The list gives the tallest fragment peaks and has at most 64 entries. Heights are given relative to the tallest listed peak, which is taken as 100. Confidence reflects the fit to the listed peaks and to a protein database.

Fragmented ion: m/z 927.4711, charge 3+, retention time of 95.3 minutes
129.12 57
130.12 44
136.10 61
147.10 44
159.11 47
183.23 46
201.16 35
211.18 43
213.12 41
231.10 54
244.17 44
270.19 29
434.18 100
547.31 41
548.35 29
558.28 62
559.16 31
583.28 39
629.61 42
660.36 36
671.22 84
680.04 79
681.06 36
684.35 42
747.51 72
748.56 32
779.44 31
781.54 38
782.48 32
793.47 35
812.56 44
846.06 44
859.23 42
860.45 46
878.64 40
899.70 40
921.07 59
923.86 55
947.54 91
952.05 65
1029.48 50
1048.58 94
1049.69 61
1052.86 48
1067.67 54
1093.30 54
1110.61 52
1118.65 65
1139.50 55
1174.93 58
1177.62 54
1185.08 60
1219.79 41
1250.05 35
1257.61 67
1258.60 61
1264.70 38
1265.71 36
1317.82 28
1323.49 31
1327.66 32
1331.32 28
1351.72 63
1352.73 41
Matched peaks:
y1: 147.10
y3: 434.18
y4: 547.31
y5: 660.36
y6: 747.51
y7: 860.45
y8: 947.54
y9: 1048.58
y10: 1177.62
y11: 1264.70
y12: 1351.72
b2: 231.10
b11: 1257.61
b12(2+): 680.04
b24(2+): 1317.82
y1-18: 129.12
y24-18(2+): 1331.32
b2-18: 213.12
Imm-W: 159.11
y6 13C: 748.56
y9 13C: 1049.69
b11 13C: 1258.60
y11 13C: 1265.71
y12 13C: 1352.73
Suggested sequence: TELDSPRDLMVTASSETSISLIWTK, 0.99
Modified residues: none | Chemical formula: C120H198N30O43S | Calculated mass: 2779.3950 Da | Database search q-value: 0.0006 | From protein: Tenascin-R (Tnr, Q8BYI9) | Species: Mus musculus | Order not shown by the fragments: T1-E2, L3-V11, W23-T24

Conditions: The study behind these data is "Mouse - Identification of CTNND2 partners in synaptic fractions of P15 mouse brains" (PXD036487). The sample originates from Mus musculus. Brain subcellular fractionation gave CHAPS-solubilised synaptic membranes; co-IP used anti-CTNND2 or IgG cross-linked to protein G magnetic beads; on-bead trypsin/LysC digestion; C18 StageTip desalting; LC-MS/MS on an Orbitrap Fusion. Sample conditions: strain: Swiss; material: brain synaptic membrane fraction; time: postnatal day 15. Proteins were cut into peptides with trypsin. The instrument in this experiment was Orbitrap Fusion; ions were fragmented by HCD. The fragment scans are low resolution (about ±0.5 m/z).